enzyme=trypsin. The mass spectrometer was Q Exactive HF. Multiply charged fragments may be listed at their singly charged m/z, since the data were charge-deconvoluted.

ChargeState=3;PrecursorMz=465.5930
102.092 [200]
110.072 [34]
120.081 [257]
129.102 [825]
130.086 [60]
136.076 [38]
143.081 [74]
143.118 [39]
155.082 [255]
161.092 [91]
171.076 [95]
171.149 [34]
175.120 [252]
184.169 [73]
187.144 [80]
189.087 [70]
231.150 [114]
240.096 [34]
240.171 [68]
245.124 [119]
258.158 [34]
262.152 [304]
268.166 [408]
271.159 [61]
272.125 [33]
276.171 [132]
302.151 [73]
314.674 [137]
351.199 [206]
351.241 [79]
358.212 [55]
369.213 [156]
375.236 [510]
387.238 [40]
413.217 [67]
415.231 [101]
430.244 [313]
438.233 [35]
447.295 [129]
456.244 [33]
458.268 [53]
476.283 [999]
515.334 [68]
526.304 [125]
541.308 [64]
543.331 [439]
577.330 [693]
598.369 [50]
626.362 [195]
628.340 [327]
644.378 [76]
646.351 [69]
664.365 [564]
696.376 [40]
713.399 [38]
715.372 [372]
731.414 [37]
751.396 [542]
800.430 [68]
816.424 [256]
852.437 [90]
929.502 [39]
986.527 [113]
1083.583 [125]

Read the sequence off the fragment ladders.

The precursor at m/z 465.5930 with charge 3+ has a neutral mass of 1393.757 Da.

Reading the y ions from the C-terminus, with water plus a proton (19.018) as the start:
y1 175.120: +156.102 = R
y2 262.152: +87.032 = S
y3 375.236: +113.084 = L/I
y4 476.283: +101.047 = T
y5 577.330: +101.047 = T
y6 664.365: +87.035 = S
y7 751.396: +87.031 = S
y8 852.437: +101.041 = T
Step from the final y ion to the whole peptide (MH+): 542.33 = a gap (residues unknown)

Here is the b series, read from the N-terminus and starting from a proton (1.007):
b2 276.171: +275.164 = possibly F + K (order not shown)
b4 430.244: +154.073 = possibly G + P (order not shown)
b5 543.331: +113.087 = L/I
b6 644.378: +101.047 = T
b7 731.414: +87.036 = S

That gives (275.164 Da)(154.073 Da)LTSSTTLSR; these steps do not settle the rest. I and L are not distinguished.

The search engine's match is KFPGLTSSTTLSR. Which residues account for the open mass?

275.164 Da is KF, whose residues add up to 275.163.
154.073 Da is PG, whose residues add up to 154.074.
The peptide's calculated mass is 1393.757 Da.

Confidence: 99%
Marked peaks: 120.08 is imm F | 155.08 is internal PG | 161.09 is internal TS-CO | 171.08 is internal TS-H2O | 175.12 is y1 | 189.09 is internal TS | 245.12 is y2-NH3 | 258.16 is b2-H2O | 262.15 is y2 | 268.17 is internal PGL | 276.17 is b2 | 302.15 is internal FPG | 358.21 is y3-NH3 | 369.21 is internal PGLT | 375.24 is y3 | 413.22 is b4-NH3 | 430.24 is b4 | 456.24 is internal PGLTS | 458.27 is y4-H2O | 476.28 is y4 | 515.33 is a5 | 526.30 is b5-NH3 | 543.33 is b5 | 577.33 is y5 | 626.36 is b6-H2O | 644.38 is b6 | 646.35 is y6-H2O | 664.37 is y6 | 713.40 is b7-H2O | 731.41 is b7 | 751.40 is y7 | 800.43 is b8-H2O | 852.44 is y8